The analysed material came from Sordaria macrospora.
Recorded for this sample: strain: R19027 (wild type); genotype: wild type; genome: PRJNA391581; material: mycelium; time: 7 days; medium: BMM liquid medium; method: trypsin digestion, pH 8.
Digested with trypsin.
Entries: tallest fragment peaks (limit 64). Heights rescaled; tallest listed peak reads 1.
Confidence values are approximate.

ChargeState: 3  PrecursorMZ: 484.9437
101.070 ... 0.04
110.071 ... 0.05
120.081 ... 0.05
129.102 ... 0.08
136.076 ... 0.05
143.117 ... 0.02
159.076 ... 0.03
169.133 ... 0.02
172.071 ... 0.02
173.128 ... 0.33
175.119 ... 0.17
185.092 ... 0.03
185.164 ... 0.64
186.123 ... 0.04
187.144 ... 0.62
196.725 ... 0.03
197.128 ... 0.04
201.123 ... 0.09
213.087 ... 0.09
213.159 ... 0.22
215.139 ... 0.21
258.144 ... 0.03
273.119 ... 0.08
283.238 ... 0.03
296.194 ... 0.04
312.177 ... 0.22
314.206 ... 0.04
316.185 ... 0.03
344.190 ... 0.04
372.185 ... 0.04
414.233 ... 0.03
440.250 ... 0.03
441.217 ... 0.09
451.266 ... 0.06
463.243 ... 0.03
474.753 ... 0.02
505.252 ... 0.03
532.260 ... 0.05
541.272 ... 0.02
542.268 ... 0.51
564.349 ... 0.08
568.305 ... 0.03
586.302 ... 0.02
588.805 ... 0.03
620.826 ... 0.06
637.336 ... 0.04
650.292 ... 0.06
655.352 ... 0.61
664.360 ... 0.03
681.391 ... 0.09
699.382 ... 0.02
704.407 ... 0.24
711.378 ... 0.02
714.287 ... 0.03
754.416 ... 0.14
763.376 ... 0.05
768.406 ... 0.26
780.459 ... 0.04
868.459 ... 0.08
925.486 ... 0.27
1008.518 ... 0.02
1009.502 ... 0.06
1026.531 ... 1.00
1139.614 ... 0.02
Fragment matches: 110.071: imm(H) | 159.076: internal-TG | 172.071: internal-GN | 175.119: y1 | 185.164: a2 | 187.144: internal-LT-CO | 197.128: internal-LT-H2O | 213.159: b2 | 215.139: internal-LT | 273.119: internal-TGN | 296.194: b3-H2O | 312.177: y2 | 314.206: b3 | 316.185: internal-TIT | 372.185: internal-TGNV | 441.217: y3 | 463.243: y8^2 | 505.252: y9-NH3^2 | 542.268: y4 | 620.826: y11^2 | 637.336: y5-H2O | 655.352: y5 | 681.391: b7-H2O | 754.416: y6 | 780.459: b8-H2O | 868.459: y7 | 925.486: y8 | 1008.518: y9-H2O | 1009.502: y9-NH3 | 1026.531: y9 | 1139.614: y10
Interpretation: VLTITGNVLTEHR
Estimated confidence: 99%
Formula: C63H109N19O20
Precursor neutral mass: 1451.809 Da